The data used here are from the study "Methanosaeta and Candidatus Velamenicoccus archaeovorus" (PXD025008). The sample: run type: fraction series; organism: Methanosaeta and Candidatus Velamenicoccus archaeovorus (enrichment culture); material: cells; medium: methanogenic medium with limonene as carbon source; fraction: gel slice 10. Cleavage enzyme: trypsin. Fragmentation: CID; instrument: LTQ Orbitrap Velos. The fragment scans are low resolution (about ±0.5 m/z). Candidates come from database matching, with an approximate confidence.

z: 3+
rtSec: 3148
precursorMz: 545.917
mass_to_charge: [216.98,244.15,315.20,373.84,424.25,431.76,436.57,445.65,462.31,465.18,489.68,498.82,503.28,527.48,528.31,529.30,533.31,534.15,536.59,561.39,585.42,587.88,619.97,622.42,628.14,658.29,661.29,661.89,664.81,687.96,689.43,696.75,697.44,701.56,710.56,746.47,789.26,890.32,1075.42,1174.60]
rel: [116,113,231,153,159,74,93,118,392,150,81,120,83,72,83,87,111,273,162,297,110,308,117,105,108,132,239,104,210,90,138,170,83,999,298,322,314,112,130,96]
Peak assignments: 244.15: y2 +PK, 315.20: y3 +A, 462.31: y4 +F, 561.39: y5 +V, 689.43: y6 +Q, 746.47: y7 +G, 373.84: y7(2+), 424.25: y8(2+) +T, 489.68: y9(2+) +M, 710.56: y12(2+) +YYD, 216.98: b2 +SE, 658.29: b5 +YYD, 789.26: b6 +M, 890.32: b7 +T, 445.65: b7(2+), 1075.42: b9 +GQ, 1174.60: b10 +V, 587.88: b10(2+), 661.29: b11(2+) +F, 696.75: b12(2+) +A, 619.97: y11-18(2+), 701.56: y12-18(2+), 465.18: b8-18(2+), 529.30: b9-18(2+), 687.96: b12-18(2+)
Hits:
1) SEYYDMTGQVFAPK (very strong, 99%)
PTMs: none; Calculated mass: 1634.7287 Da; Bond coverage: 9 of 13; Neutral mass: 1634.729 Da